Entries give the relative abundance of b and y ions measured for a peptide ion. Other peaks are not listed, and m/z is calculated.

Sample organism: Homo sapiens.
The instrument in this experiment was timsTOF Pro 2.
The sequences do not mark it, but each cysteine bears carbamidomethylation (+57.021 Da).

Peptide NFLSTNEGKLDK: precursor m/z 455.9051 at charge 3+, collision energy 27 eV
452.740(100) "y8(2+)",375.224(86) "y3",262.140(73) "y2",904.473(73) "y8",280.674(58) "y5(2+)",496.256(42) "y9(2+)",560.340(41) "y5",803.426(30) "y7",
689.383(28) "y6"

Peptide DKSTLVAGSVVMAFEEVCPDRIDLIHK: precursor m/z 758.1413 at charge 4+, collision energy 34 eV
747.890(100) "y12(2+)",812.412(86) "y13(2+)",986.985(77) "y16(2+)",885.946(66) "y14(2+)",430.230(51) "b9(2+)",683.369(51) "y11(2+)",1057.589(50) "b11",894.552(45) "y7",
958.520(44) "b10",510.340(43) "y4",545.293(41) "b5",1365.731(40) "y11",644.361(38) "b6",1036.519(36) "y17(2+)",479.764(35) "b10(2+)",1193.598(34) "y21(2+)",
630.337(32) "b13(2+)",633.835(32) "y10(2+)",386.714(30) "b8(2+)",859.452(27) "b9",553.819(20) "y9(2+)",1494.773(20) "y12",358.203(19) "b7(2+)",921.464(18) "y15(2+)",
1106.632(16) "y9",397.256(15) "y3",715.398(15) "b7",625.367(14) "y5",284.172(13) "y2",432.209(7) "b4",1406.735(7) "b14",1266.662(7) "y10"

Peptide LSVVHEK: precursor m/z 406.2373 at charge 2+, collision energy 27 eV
512.283(100) "y4",413.214(100) "y3",611.351(54) "y5",698.383(45) "y6",276.155(21) "y2"